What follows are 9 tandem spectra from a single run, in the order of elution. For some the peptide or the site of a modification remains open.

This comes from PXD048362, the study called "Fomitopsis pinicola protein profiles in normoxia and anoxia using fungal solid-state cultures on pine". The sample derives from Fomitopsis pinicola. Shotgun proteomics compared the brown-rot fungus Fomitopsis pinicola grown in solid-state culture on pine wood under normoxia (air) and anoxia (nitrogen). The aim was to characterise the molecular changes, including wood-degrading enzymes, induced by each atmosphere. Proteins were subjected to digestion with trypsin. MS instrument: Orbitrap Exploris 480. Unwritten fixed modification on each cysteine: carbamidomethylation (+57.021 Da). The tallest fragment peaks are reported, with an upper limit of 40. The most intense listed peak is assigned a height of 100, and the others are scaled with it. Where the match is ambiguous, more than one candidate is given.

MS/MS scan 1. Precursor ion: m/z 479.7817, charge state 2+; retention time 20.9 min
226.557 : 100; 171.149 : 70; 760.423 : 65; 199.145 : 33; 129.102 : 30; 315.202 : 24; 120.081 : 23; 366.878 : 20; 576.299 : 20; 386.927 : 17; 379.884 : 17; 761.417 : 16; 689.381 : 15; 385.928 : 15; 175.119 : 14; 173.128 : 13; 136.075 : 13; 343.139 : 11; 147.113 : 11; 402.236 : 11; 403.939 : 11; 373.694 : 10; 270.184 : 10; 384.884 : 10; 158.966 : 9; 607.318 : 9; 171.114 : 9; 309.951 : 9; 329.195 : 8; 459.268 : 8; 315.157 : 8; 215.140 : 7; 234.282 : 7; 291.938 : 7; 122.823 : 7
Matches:
- VVALSSSPAK (confidence 0.99)
Fragment ions:
226.557 : 100 "?"; 171.149 : 70 "a2"; 760.423 : 65 "y8"; 199.145 : 33 "b2"; 129.102 : 30 "y1-H2O"; 315.202 : 24 "y3"; 120.081 : 23 "?"; 366.878 : 20 "?"; 576.299 : 20 "y6"; 386.927 : 17 "?"; 379.884 : 17 "?"; 761.417 : 16 "?"; 689.381 : 15 "y7"; 385.928 : 15 "?"; 175.119 : 14 "?"; 173.128 : 13 "?"; 136.075 : 13 "?"; 343.139 : 11 "?"; 147.113 : 11 "y1"; 402.236 : 11 "y4"; 403.939 : 11 "?"; 373.694 : 10 "?"; 270.184 : 10 "b3"; 384.884 : 10 "?"; 158.966 : 9 "?"; 607.318 : 9 "?"; 171.114 : 9 "?"; 309.951 : 9 "?"; 329.195 : 8 "?"; 459.268 : 8 "?"; 315.157 : 8 "?"; 215.140 : 7 "?"; 234.282 : 7 "?"; 291.938 : 7 "?"; 122.823 : 7 "?"

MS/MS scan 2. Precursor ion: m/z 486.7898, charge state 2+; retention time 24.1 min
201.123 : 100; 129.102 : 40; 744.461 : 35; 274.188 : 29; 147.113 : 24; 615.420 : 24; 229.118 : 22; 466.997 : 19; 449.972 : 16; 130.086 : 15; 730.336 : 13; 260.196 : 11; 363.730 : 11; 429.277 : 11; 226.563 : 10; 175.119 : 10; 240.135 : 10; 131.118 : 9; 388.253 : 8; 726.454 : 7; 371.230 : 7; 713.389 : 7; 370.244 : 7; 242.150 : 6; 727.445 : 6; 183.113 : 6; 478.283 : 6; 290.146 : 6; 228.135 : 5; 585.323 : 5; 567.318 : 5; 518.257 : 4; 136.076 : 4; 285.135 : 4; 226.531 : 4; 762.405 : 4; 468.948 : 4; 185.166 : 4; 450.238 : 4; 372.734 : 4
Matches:
- DLEKVQLK (confidence 0.99)
Fragment ions:
201.123 : 100 "a2"; 129.102 : 40 "y1-H2O"; 744.461 : 35 "y6"; 274.188 : 29 "?"; 147.113 : 24 "y1"; 615.420 : 24 "y5"; 229.118 : 22 "b2"; 466.997 : 19 "?"; 449.972 : 16 "?"; 130.086 : 15 "y1-NH3"; 730.336 : 13 "?"; 260.196 : 11 "y2"; 363.730 : 11 "y6-H2O²⁺"; 429.277 : 11 "y7²⁺"; 226.563 : 10 "?"; 175.119 : 10 "?"; 240.135 : 10 "?"; 131.118 : 9 "?"; 388.253 : 8 "y3"; 726.454 : 7 "y6-H2O"; 371.230 : 7 "y3-NH3"; 713.389 : 7 "b6"; 370.244 : 7 "y3-H2O"; 242.150 : 6 "int(QL)"; 727.445 : 6 "y6-NH3"; 183.113 : 6 "?"; 478.283 : 6 "precursor-NH3²⁺"; 290.146 : 6 "?"; 228.135 : 5 "int(VQ)"; 585.323 : 5 "b5"; 567.318 : 5 "b5-H2O"; 518.257 : 4 "?"; 136.076 : 4 "?"; 285.135 : 4 "?"; 226.531 : 4 "?"; 762.405 : 4 "?"; 468.948 : 4 "?"; 185.166 : 4 "?"; 450.238 : 4 "?"; 372.734 : 4 "y6²⁺"

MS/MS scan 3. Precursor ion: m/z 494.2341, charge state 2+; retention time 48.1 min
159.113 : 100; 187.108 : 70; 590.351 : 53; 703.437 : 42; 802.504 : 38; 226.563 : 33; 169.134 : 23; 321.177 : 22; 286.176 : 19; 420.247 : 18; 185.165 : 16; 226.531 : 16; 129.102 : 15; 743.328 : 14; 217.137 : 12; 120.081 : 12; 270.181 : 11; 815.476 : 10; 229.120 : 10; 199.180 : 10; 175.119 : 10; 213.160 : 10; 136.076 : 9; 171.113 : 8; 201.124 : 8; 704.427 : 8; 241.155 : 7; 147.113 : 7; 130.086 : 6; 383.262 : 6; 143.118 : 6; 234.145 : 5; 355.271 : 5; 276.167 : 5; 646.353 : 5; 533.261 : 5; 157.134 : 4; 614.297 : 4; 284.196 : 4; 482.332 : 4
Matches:
- LMEFYER (confidence 0.90)
Fragment ions:
159.113 : 100 "?"; 187.108 : 70 "?"; 590.351 : 53 "?"; 703.437 : 42 "?"; 802.504 : 38 "?"; 226.563 : 33 "?"; 169.134 : 23 "?"; 321.177 : 22 "?"; 286.176 : 19 "?"; 420.247 : 18 "?"; 185.165 : 16 "?"; 226.531 : 16 "?"; 129.102 : 15 "?"; 743.328 : 14 "y5"; 217.137 : 12 "a2"; 120.081 : 12 "imm. F"; 270.181 : 11 "?"; 815.476 : 10 "?"; 229.120 : 10 "?"; 199.180 : 10 "?"; 175.119 : 10 "y1"; 213.160 : 10 "?"; 136.076 : 9 "imm. Y"; 171.113 : 8 "?"; 201.124 : 8 "?"; 704.427 : 8 "?"; 241.155 : 7 "?"; 147.113 : 7 "?"; 130.086 : 6 "?"; 383.262 : 6 "?"; 143.118 : 6 "?"; 234.145 : 5 "?"; 355.271 : 5 "?"; 276.167 : 5 "?"; 646.353 : 5 "?"; 533.261 : 5 "?"; 157.134 : 4 "?"; 614.297 : 4 "y4"; 284.196 : 4 "?"; 482.332 : 4 "?"
Further peaks fit a co-eluting peptide: SVVLGIVSSK, charge 2, m/z 494.81; its peaks: y1 147.113, b2 187.108, y2 234.145, b3 286.176, y3 321.177, y4 420.247, y6 590.351, y7 703.437, y8 802.504

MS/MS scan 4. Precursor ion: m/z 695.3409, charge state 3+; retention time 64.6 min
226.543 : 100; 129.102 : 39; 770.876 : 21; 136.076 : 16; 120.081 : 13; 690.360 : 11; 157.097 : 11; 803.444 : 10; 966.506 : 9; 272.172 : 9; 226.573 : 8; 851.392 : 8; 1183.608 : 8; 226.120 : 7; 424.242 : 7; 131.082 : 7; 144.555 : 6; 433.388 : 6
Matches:
- GVSATQPGGFSEYITFSAHK (confidence 0.90)
Fragment ions:
226.543 : 100 "?"; 129.102 : 39 "a2"; 770.876 : 21 "y14²⁺"; 136.076 : 16 "imm. Y"; 120.081 : 13 "imm. F"; 690.360 : 11 "y6"; 157.097 : 11 "b2"; 803.444 : 10 "y7"; 966.506 : 9 "y8"; 272.172 : 9 "?"; 226.573 : 8 "?"; 851.392 : 8 "?"; 1183.608 : 8 "?"; 226.120 : 7 "b3-H2O"; 424.242 : 7 "?"; 131.082 : 7 "?"; 144.555 : 6 "?"; 433.388 : 6 "?"

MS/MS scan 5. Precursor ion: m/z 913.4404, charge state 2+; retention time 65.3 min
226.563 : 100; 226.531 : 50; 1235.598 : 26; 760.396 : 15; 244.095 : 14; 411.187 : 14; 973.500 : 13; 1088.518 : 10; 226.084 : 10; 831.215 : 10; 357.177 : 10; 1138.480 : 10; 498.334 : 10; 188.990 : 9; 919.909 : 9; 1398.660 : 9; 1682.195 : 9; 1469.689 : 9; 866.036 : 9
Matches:
- QDIAYFDNVGAGEVATR (confidence 0.90)
Fragment ions:
226.563 : 100 "?"; 226.531 : 50 "?"; 1235.598 : 26 "y12"; 760.396 : 15 "y8"; 244.095 : 14 "b2"; 411.187 : 14 "b4-NH3"; 973.500 : 13 "y10"; 1088.518 : 10 "y11"; 226.084 : 10 "b2-H2O"; 831.215 : 10 "?"; 357.177 : 10 "b3"; 1138.480 : 10 "?"; 498.334 : 10 "?"; 188.990 : 9 "?"; 919.909 : 9 "?"; 1398.660 : 9 "y13"; 1682.195 : 9 "?"; 1469.689 : 9 "y14"; 866.036 : 9 "?"

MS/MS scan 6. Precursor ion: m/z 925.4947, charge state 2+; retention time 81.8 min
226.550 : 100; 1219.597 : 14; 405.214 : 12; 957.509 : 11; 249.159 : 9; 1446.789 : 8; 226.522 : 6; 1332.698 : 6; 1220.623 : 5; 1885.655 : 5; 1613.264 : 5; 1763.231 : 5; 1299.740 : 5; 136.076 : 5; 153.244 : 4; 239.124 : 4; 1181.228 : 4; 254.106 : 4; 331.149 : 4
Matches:
- YIQILFDGQQEIVGAR (confidence 0.90)
Fragment ions:
226.550 : 100 "?"; 1219.597 : 14 "y11"; 405.214 : 12 "b3"; 957.509 : 11 "y9"; 249.159 : 9 "a2"; 1446.789 : 8 "?"; 226.522 : 6 "?"; 1332.698 : 6 "y12"; 1220.623 : 5 "?"; 1885.655 : 5 "?"; 1613.264 : 5 "?"; 1763.231 : 5 "?"; 1299.740 : 5 "?"; 136.076 : 5 "imm. Y"; 153.244 : 4 "?"; 239.124 : 4 "?"; 1181.228 : 4 "?"; 254.106 : 4 "?"; 331.149 : 4 "?"

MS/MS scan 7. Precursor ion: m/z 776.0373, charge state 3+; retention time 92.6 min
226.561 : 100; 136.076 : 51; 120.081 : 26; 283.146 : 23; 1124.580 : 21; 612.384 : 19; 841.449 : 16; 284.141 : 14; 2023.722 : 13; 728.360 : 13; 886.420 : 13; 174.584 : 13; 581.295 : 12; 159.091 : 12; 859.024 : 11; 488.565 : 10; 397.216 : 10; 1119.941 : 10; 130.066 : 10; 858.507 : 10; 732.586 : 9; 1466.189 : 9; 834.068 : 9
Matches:
- YFQGKDFMNAPWLFAEAYK (confidence 0.90)
Fragment ions:
226.561 : 100 "?"; 136.076 : 51 "imm. Y"; 120.081 : 26 "imm. F"; 283.146 : 23 "a2"; 1124.580 : 21 "y9"; 612.384 : 19 "?"; 841.449 : 16 "y7"; 284.141 : 14 "int(PW)"; 2023.722 : 13 "?"; 728.360 : 13 "y6"; 886.420 : 13 "b7"; 174.584 : 13 "?"; 581.295 : 12 "y5"; 159.091 : 12 "imm. W"; 859.024 : 11 "?"; 488.565 : 10 "?"; 397.216 : 10 "?"; 1119.941 : 10 "?"; 130.066 : 10 "?"; 858.507 : 10 "?"; 732.586 : 9 "?"; 1466.189 : 9 "?"; 834.068 : 9 "?"

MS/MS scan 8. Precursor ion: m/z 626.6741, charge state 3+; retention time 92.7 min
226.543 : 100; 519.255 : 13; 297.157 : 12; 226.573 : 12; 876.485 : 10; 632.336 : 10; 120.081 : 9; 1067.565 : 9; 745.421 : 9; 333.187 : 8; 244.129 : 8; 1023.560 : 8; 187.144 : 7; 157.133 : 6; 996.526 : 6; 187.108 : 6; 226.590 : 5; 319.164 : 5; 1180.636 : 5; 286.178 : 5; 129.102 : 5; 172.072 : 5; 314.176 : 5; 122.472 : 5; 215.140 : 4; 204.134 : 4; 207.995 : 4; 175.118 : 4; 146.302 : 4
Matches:
- GNGLLTAAIAALNEHIDGK (confidence 0.90)
Fragment ions:
226.543 : 100 "?"; 519.255 : 13 "?"; 297.157 : 12 "?"; 226.573 : 12 "?"; 876.485 : 10 "?"; 632.336 : 10 "?"; 120.081 : 9 "?"; 1067.565 : 9 "y10"; 745.421 : 9 "?"; 333.187 : 8 "?"; 244.129 : 8 "?"; 1023.560 : 8 "?"; 187.144 : 7 "?"; 157.133 : 6 "?"; 996.526 : 6 "y9"; 187.108 : 6 "y2-NH3"; 226.590 : 5 "?"; 319.164 : 5 "y3"; 1180.636 : 5 "y11"; 286.178 : 5 "?"; 129.102 : 5 "y1-H2O"; 172.072 : 5 "b2"; 314.176 : 5 "?"; 122.472 : 5 "?"; 215.140 : 4 "?"; 204.134 : 4 "y2"; 207.995 : 4 "?"; 175.118 : 4 "?"; 146.302 : 4 "?"

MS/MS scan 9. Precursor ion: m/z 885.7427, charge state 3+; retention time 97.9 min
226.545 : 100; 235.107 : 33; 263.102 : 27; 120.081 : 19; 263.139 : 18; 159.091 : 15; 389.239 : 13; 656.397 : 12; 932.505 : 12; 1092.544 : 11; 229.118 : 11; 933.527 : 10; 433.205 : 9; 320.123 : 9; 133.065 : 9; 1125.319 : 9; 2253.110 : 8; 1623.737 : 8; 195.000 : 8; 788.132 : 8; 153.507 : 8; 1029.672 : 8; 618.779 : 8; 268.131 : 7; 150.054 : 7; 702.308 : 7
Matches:
- DFVEAPSQM(ox)LENWCFEPAVLEK (confidence 0.60)
Fragment ions:
226.545 : 100 "?"; 235.107 : 33 "a2"; 263.102 : 27 "b2"; 120.081 : 19 "imm. F"; 263.139 : 18 "?"; 159.091 : 15 "imm. W"; 389.239 : 13 "y3"; 656.397 : 12 "y6"; 932.505 : 12 "y8"; 1092.544 : 11 "y9"; 229.118 : 11 "?"; 933.527 : 10 "?"; 433.205 : 9 "?"; 320.123 : 9 "?"; 133.065 : 9 "?"; 1125.319 : 9 "?"; 2253.110 : 8 "?"; 1623.737 : 8 "?"; 195.000 : 8 "?"; 788.132 : 8 "?"; 153.507 : 8 "?"; 1029.672 : 8 "?"; 618.779 : 8 "?"; 268.131 : 7 "?"; 150.054 : 7 "?"; 702.308 : 7 "int(PSQM(ox)LE)"